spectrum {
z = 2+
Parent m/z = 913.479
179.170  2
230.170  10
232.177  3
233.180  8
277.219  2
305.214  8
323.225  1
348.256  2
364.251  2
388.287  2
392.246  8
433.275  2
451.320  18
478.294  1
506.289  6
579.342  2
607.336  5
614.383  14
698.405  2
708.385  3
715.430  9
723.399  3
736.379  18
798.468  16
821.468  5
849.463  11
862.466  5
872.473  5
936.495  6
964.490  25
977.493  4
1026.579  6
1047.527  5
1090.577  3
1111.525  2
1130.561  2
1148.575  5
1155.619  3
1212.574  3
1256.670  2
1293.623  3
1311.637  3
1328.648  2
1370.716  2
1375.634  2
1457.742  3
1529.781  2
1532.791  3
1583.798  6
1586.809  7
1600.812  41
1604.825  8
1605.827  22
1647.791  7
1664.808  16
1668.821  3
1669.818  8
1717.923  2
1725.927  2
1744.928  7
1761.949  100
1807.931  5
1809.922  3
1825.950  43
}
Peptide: (tmtpro)-SNTEIDM(ox)TYK(tmtpro)
Confidence: very strong
Calculated monoisotopic mass: 1824.9425 Da | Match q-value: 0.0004 | Protein match: Rho-associated protein kinase 2-like (LOC103067213, A0A9F2WJF1) | Species: Python bivittatus | Residues whose order the peaks leave open: none
Annotation: {"305.214": "whole tag", "364.251": "a1", "392.246": "b1", "451.320": "y1", "478.294": "a2", "506.289": "b2", "579.342": "a3", "607.336": "b3", "614.383": "y2", "698.405": "y3-NH3", "708.385": "a4", "715.430": "y3", "736.379": "b4", "798.468": "y4-CH4SO", "821.468": "a5", "849.463": "b5", "862.466": "y4", "936.495": "a6", "964.490": "b6", "977.493": "y5", "1026.579": "y6-CH4SO", "1047.527": "b7-CH4SO", "1090.577": "y6", "1111.525": "b7", "1148.575": "b8-CH4SO", "1155.619": "y7-CH4SO", "1212.574": "b8", "1256.670": "y8-CH4SO", "1311.637": "b9-CH4SO", "1370.716": "y9-CH4SO", "1375.634": "b9", "1825.950": "precursor"}

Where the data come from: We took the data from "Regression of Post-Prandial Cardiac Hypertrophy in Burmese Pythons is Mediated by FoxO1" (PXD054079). This sample is of Python bivittatus origin. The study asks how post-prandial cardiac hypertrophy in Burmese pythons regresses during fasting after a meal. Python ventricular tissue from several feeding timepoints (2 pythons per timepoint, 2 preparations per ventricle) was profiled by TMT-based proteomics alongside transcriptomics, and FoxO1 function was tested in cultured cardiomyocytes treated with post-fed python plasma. The sample: material: heart ventricle tissue; mixed: pooled feeding timepoints (TMT multiplex). The sample was digested using trypsin. Tandem mass spectra were obtained on Q Exactive HF-X. Processing: isotope clusters collapsed and converted to charge 1; other peaks left as measured.